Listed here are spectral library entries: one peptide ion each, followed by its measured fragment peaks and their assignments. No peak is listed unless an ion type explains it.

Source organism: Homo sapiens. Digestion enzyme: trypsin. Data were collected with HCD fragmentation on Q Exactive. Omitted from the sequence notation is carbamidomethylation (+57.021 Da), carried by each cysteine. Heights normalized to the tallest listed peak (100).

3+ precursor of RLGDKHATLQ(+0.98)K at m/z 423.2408
```text
mass=101.107, height=4 imm K;
mass=110.071, height=29 imm H;
mass=129.102, height=97 y1-H2O;
mass=130.086, height=40 y1-NH3;
mass=147.113, height=51 y1;
mass=209.105, height=6 int. HA;
mass=215.139, height=7 int. TL;
mass=258.144, height=11 y2-H2O;
mass=276.155, height=9 y2;
mass=276.666, height=4 b5-H2O++;
mass=340.693, height=6 y6-H2O++;
mass=345.195, height=61 b6-H2O++;
mass=349.695, height=50 y6++;
mass=354.200, height=9 b6++;
mass=389.240, height=4 y3;
mass=389.719, height=17 b7++;
mass=404.734, height=4 y7-H2O++;
mass=405.231, height=7 y7-NH3++;
mass=413.743, height=28 y7++;
mass=417.239, height=20 p-H2O+++;
mass=425.212, height=9 b4-NH3;
mass=431.238, height=6 b8-H2O++;
mass=431.734, height=5 b8-NH3++;
mass=440.244, height=14 b8++;
mass=442.240, height=100 b4;
mass=487.779, height=15 b9-H2O++;
mass=490.287, height=13 y4;
mass=496.786, height=18 b9++;
mass=543.311, height=5 y5-H2O;
mass=552.296, height=12 b10-H2O++;
mass=561.318, height=55 y5;
mass=570.334, height=43 b5;
mass=680.374, height=6 y6-H2O;
mass=698.382, height=20 y6
```
Confidence in the match: confident, 99%

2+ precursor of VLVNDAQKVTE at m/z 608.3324
```text
mass=84.045, height=4 imm E-H2O;
mass=84.081, height=19 imm K-NH3;
mass=86.097, height=30 imm L/I;
mass=102.055, height=2 imm E;
mass=148.060, height=25 y1;
mass=185.165, height=85 a2;
mass=213.159, height=100 b2;
mass=214.119, height=6 int. VN;
mass=231.098, height=7 y2-H2O;
mass=249.108, height=44 y2;
mass=257.160, height=2 int. QK;
mass=301.113, height=3 int. NDA;
mass=312.228, height=9 b3;
mass=329.143, height=7 int. VND;
mass=427.267, height=4 int. AQKV;
mass=429.173, height=5 int. NDAQ;
mass=434.748, height=5 b8++;
mass=476.271, height=11 y4;
mass=502.254, height=5 y9++;
mass=534.806, height=7 b10++;
mass=541.300, height=2 b5;
mass=604.331, height=7 y5;
mass=675.362, height=11 y6;
mass=740.388, height=6 b7;
mass=790.393, height=16 y7;
mass=868.492, height=12 b8;
mass=887.413, height=2 y8-NH3;
mass=904.436, height=47 y8;
mass=967.561, height=22 b9;
mass=986.482, height=4 y9-NH3;
mass=1003.504, height=38 y9;
mass=1068.606, height=4 b10;
mass=1116.593, height=4 y10
```
Confidence in the match: confident, 99%

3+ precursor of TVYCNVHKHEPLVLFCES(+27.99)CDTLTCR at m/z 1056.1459
```text
mass=310.211, height=10 int. PLV;
mass=335.150, height=10 y2;
mass=364.187, height=7 b3;
mass=436.197, height=24 y3;
mass=549.285, height=8 y4;
mass=634.795, height=31 b10++;
mass=650.328, height=28 y5;
mass=665.243, height=9 y10++;
mass=683.315, height=7 b11++;
mass=737.325, height=7 b6;
mass=738.775, height=6 y11++;
mass=739.861, height=27 b12++;
mass=765.359, height=13 y6;
mass=780.889, height=6 b13-NH3++;
mass=789.396, height=85 b13++;
mass=837.431, height=7 b14-NH3++;
mass=845.939, height=100 b14++;
mass=874.379, height=14 b7;
mass=919.474, height=63 b15++;
mass=925.388, height=17 y7;
mass=949.927, height=25 y15++;
mass=989.443, height=22 y23+++;
mass=999.491, height=22 b16++;
mass=1002.483, height=14 b8;
mass=1040.414, height=34 y8;
mass=1050.473, height=37 p-NH3+++;
mass=1064.015, height=16 b17++;
mass=1082.977, height=9 y17++;
mass=1121.534, height=13 b18++;
mass=1147.024, height=11 y18++;
mass=1169.459, height=45 y9;
mass=1215.552, height=21 y19++;
mass=1259.062, height=12 b20++;
mass=1268.584, height=38 b10;
mass=1322.109, height=6 y21++;
mass=1329.487, height=89 y10;
mass=1366.114, height=6 b22++;
mass=1402.127, height=8 y22++;
mass=1476.555, height=99 y11;
mass=1483.660, height=21 y23++;
mass=1577.805, height=8 b13;
mass=1589.637, height=73 y12;
mass=1688.706, height=20 y13;
mass=1690.881, height=10 b14;
mass=1898.854, height=19 y15
```
Confidence in the match: probable, 90%